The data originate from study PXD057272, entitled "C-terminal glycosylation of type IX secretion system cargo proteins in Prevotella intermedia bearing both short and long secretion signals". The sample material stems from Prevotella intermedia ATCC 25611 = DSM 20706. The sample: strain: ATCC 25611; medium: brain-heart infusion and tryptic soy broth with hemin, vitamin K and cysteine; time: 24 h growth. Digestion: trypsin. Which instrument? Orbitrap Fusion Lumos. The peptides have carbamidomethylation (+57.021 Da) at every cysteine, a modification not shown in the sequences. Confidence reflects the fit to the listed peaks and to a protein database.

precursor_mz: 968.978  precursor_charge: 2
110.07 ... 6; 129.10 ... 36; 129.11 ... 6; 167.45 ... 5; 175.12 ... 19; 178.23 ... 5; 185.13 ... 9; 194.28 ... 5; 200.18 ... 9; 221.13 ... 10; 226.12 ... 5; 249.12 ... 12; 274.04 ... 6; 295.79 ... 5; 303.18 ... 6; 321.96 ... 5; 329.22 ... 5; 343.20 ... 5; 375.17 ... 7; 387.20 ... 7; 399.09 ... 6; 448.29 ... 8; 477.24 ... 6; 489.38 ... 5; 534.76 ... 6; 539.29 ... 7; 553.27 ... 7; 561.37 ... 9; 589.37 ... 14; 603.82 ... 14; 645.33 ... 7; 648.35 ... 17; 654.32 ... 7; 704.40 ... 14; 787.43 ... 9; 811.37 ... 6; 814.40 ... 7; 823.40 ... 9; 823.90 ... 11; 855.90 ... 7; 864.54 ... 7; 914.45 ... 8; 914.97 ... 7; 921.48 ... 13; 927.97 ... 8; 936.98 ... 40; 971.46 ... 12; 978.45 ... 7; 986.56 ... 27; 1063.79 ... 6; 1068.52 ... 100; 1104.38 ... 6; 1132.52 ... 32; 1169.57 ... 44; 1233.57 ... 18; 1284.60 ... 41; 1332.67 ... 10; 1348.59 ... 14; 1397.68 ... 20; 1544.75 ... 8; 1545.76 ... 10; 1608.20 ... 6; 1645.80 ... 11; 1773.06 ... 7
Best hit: KVTFLDTPGHEAFTAM(ox)R - fairly confident
Elemental formula: C86H133N23O26S
Intensity explained: 57%
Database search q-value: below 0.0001
Measured neutral mass: 1935.941 Da
Order not shown by the fragments: K1-T3, F4-L5, P8-G9, H10-M16
Ions assigned: 110.07 immonium H, 175.12 y1, 200.18 a2, 329.22 b3, 561.37 a5, 589.37 b5, 648.35 y6-CH4SO, 704.40 b6, 787.43 b7-H2O, 914.45 y8-CH4SO, 936.98 parent-CH4SO^2, 971.46 y9-CH4SO, 978.45 y8, 1068.52 y10-CH4SO, 1132.52 y10, 1169.57 y11-CH4SO, 1233.57 y11, 1284.60 y12-CH4SO, 1348.59 y12, 1397.68 y13-CH4SO, 1544.75 y14-CH4SO, 1545.76 y14-CH4SO isotope, 1645.80 y15-CH4SO